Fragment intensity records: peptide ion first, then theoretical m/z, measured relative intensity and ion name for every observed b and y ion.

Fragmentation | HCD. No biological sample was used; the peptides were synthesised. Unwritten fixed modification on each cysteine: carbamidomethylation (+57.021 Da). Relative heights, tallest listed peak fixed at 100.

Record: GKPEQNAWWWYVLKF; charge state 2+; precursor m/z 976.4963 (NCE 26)
883.94  100 = y13++
294.18  34 = y2
407.27  17 = y3
186.12  15 = b2
1658.81  13 = b13
893.96  13 = b14++
1545.73  10 = b12
506.33  10 = y4
669.40  9 = y5
1097.52  9 = b9
829.91  9 = b13++
1446.66  8 = b11
1283.60  8 = b10
1041.56  8 = y7
773.37  8 = b12++
855.48  7 = y6
1227.64  7 = y8
911.44  7 = b8
723.83  6 = b11++
725.36  5 = b7
1412.71  5 = y10
947.99  5 = y14++
1766.87  4 = y13
1540.77  3 = y11
654.32  3 = b6
412.22  2 = b4
166.09  2 = y1

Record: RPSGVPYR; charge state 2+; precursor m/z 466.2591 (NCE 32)
775.41  100 = y7
175.12  88 = y1
497.28  83 = b5
757.40  42 = b7
388.21  26 = y7++
678.36  20 = y6
435.24  17 = y3
591.32  10 = y5
297.67  10 = b6++
398.21  7 = b4
254.16  4 = b2
594.34  3 = b6
534.30  2 = y4
338.18  1 = y2
249.15  1 = b5++

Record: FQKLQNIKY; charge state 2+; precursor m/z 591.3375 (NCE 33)
310.18  100 = y2
276.13  86 = b2
906.54  79 = y7
778.45  37 = y6
517.31  35 = b4
759.41  31 = b6
872.50  22 = b7
537.30  20 = y4
665.36  19 = y5
182.08  16 = y1
423.26  15 = y3
453.77  15 = y7++
645.37  15 = b5
404.23  14 = b3
517.80  6 = y8++
1034.60  4 = y8
436.75  2 = b7++

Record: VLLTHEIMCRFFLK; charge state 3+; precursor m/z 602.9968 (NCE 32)
797.92  100 = y12++
741.37  74 = y11++
690.85  59 = y10++
213.16  48 = b2
854.46  32 = y13++
147.11  22 = y1
1114.59  19 = y8
1001.51  17 = y7
1243.63  16 = y9
622.32  14 = y9++
774.40  13 = b12++
260.20  13 = y2
870.47  7 = y6
700.86  6 = b11++
326.24  6 = b3
693.39  3 = b6
1097.55  3 = b9
830.94  3 = b13++
557.80  2 = y8++
710.43  2 = y5

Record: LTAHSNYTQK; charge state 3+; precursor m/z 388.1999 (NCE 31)
439.21  100 = y7++
147.11  81 = y1
740.36  74 = y6
525.25  40 = y9++
376.22  29 = y3
275.17  25 = y2
877.42  20 = y7
474.73  19 = y8++
539.28  18 = y4
653.33  7 = y5
215.14  6 = b2

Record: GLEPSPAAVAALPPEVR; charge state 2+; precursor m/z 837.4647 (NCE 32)
597.34  100 = y5
852.49  48 = y8
1190.69  27 = y12
781.46  25 = y7
951.56  24 = y9
710.42  19 = y6
1374.77  16 = y14
171.11  16 = b2
1022.60  16 = y10
274.19  11 = y2
595.85  7 = y12++
1277.72  6 = y13
300.16  5 = b3
1093.64  5 = y11
687.89  5 = y14++
175.12  4 = y1
500.28  4 = y4
723.37  3 = b8
652.33  2 = b7
822.44  2 = b9
964.51  2 = b11
484.24  2 = b5
1077.59  1 = b12
397.21  1 = b4
893.47  1 = b10
752.41  1 = y15++
403.23  1 = y3
1503.82  1 = y15
639.36  1 = y13++

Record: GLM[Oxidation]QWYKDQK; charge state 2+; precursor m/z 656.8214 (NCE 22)
1038.47  100 = b8
275.17  91 = y2
571.77  52 = y8++
681.36  25 = y5
1166.53  19 = b9
632.29  18 = b5
795.35  16 = b6
147.11  16 = y1
390.20  16 = y3
318.15  15 = b3
995.49  15 = y7
867.44  14 = y6
446.21  8 = b4
518.29  8 = y4
1142.53  5 = y8
923.44  5 = b7
583.77  5 = b9++
171.11  4 = b2